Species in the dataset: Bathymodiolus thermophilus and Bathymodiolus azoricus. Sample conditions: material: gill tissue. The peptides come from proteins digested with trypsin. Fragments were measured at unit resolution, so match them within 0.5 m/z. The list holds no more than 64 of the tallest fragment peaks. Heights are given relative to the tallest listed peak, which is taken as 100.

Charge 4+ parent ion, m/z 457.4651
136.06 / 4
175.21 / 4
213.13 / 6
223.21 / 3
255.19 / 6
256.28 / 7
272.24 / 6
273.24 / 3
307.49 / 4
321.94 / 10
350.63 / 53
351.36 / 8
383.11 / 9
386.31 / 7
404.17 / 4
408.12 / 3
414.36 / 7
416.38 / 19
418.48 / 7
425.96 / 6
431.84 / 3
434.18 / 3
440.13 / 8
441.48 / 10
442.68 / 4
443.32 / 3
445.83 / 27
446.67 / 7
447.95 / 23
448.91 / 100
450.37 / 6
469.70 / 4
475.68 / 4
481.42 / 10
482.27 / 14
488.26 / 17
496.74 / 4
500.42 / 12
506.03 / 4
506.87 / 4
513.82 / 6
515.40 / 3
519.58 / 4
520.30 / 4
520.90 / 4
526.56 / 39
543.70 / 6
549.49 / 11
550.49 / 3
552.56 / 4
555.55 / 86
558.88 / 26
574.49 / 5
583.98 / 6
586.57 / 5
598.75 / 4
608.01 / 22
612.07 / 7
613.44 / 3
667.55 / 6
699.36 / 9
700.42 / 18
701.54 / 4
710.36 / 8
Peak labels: 175.21 y1 | 272.24 y2 | 386.31 y3 | 500.42 y4 | 613.44 y5 | 441.48 y7 2+ | 488.26 y11 3+ | 526.56 y12 3+ | 555.55 y13 3+ | 608.01 b9 2+ | 481.42 b11 3+
Likeliest peptide: YSDKWHEMHLNNPR
Chance of being right: 99%
Mods: none
Formula: C80H115N25O23S
Calculated mass: 1825.8318 Da
Precursor error: -0.3 ppm
Explained intensity: 29%
Precursor neutral mass: 1825.831 Da
Order not fixed by the main ion series: K4-E7, M8-H9